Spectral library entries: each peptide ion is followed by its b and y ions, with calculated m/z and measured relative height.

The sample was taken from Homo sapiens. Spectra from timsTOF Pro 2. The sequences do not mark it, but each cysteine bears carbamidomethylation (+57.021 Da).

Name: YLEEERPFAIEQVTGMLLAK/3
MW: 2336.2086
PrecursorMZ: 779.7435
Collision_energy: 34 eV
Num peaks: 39
218.150 12 y2+
277.155 36 b2+
331.234 23 y3+
367.217 15 y7++
406.197 36 b3+
416.752 15 y8++
444.318 46 y4+
459.222 11 b7++
480.781 11 y9++
532.756 18 b8++
535.240 11 b4+
545.302 25 y10++
568.275 29 b9++
575.359 17 y5+
601.844 14 y11++
624.817 50 b10++
632.380 38 y6+
664.282 3 b5+
689.338 17 b11++
733.428 100 y7+
753.367 24 b12++
759.423 25 y14++
802.901 44 b13++
820.384 6 b6+
832.496 3 y8+
837.474 7 y15++
853.425 11 b14++
881.936 15 b15++
901.995 24 y16++
947.456 10 b16++
960.555 12 y9+
966.517 3 y17++
1031.038 30 y18++
1064.505 13 b8+
1087.580 14 y19++
1089.597 7 y10+
1135.542 4 b9+
1202.681 18 y11+
1248.626 16 b10+

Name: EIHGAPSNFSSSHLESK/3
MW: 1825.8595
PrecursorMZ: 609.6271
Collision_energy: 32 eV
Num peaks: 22
234.145 44 y2+
243.134 55 b2+
363.187 31 y3+
380.193 30 b3+
403.693 34 b8++
437.214 56 b4+
437.717 61 y8++
476.271 73 y4+
508.251 76 b5+
511.251 61 y9++
564.259 64 b11++
607.775 15 b12++
613.330 25 y5+
660.315 60 y12++
676.305 72 b13++
692.336 26 b7+
700.362 41 y6+
724.344 48 y14++
787.394 78 y7+
792.874 39 y15++
806.379 100 b8+
874.427 41 y8+

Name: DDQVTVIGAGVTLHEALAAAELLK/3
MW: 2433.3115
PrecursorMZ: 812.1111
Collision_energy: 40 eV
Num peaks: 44
231.061 11 b2+
260.197 9 y2+
359.120 100 b3+
373.281 10 y3+
458.188 27 b4+
502.324 5 y4+
559.236 25 b5+
573.361 7 y5+
583.332 9 y11++
639.874 4 y12++
644.398 5 y6+
658.304 12 b6+
690.398 10 y13++
703.867 2 b14++
715.435 11 y7+
739.932 5 y14++
768.389 1 b15++
768.443 18 y15++
771.388 11 b7+
803.907 3 b16++
803.962 19 y16++
828.410 3 b8+
828.519 8 y8+
832.473 85 y17++
860.449 2 b17++
889.015 80 y18++
895.968 1 b18++
899.447 4 b9+
899.556 8 y9+
931.486 1 b19++
938.549 34 y19++
956.468 1 b10+
989.073 64 y20++
1028.599 9 y10+
1038.607 16 y21++
1102.636 2 y22++
1144.610 1 b23++
1165.658 8 y11+
1278.742 3 y12+
1379.789 2 y13+
1406.727 1 b14+
1478.858 2 y14+
1535.879 1 y15+
1663.938 1 y17+

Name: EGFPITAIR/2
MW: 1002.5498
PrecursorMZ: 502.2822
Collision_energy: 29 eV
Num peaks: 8
288.203 5 y2+
334.140 6 b3+
359.240 16 y3+
460.288 26 y4+
573.372 35 y5+
670.425 100 y6+
817.493 5 y7+
874.515 1 y8+

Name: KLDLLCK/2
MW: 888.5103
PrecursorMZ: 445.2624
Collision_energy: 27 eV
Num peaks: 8
307.143 48 y2+
357.213 100 b3+
420.228 94 y3+
470.297 20 b4+
533.312 61 y4+
583.381 52 b5+
648.339 20 y5+
761.423 41 y6+

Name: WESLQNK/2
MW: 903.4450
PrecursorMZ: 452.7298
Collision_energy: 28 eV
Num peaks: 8
261.156 63 y2+
316.129 37 b2+
389.214 72 y3+
403.161 44 b3+
502.298 53 y4+
589.330 100 y5+
644.304 47 b5+
718.373 79 y6+

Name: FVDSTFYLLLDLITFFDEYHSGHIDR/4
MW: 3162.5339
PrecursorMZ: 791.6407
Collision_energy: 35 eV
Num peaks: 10
362.171 39 b3+
550.251 42 b5+
597.310 38 y5+
688.305 32 y11++
812.363 39 y13++
868.905 100 y14++
925.447 26 y15++
1039.503 22 y17++
1113.507 8 y9+
1228.534 18 y10+

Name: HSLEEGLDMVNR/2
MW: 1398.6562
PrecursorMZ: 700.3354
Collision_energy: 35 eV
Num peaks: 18
225.098 31 b2+
338.182 27 b3+
388.230 36 y3+
467.225 28 b4+
519.271 100 y4+
596.267 41 b5+
634.298 56 y5+
653.289 29 b6+
747.382 7 y6+
766.373 18 b7+
804.403 64 y7+
881.400 18 b8+
933.446 30 y8+
1012.440 41 b9+
1062.488 23 y9+
1111.509 8 b10+
1175.573 24 y10+
1262.604 7 y11+

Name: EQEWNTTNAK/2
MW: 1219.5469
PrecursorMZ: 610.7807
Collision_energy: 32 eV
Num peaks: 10
258.108 20 b2+
332.193 23 y3+
387.151 18 b3+
433.241 13 y4+
534.288 45 y5+
573.230 3 b4+
648.331 100 y6+
788.321 11 b6+
834.410 28 y7+
963.453 27 y8+

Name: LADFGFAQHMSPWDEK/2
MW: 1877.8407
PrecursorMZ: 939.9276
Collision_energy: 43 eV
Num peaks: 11
276.155 22 y2+
300.155 67 b3+
504.245 96 b5+
577.262 22 y4+
651.314 53 b6+
674.314 61 y5+
722.351 20 b7+
761.346 43 y6+
850.409 69 b8+
892.387 100 y7+
987.468 57 b9+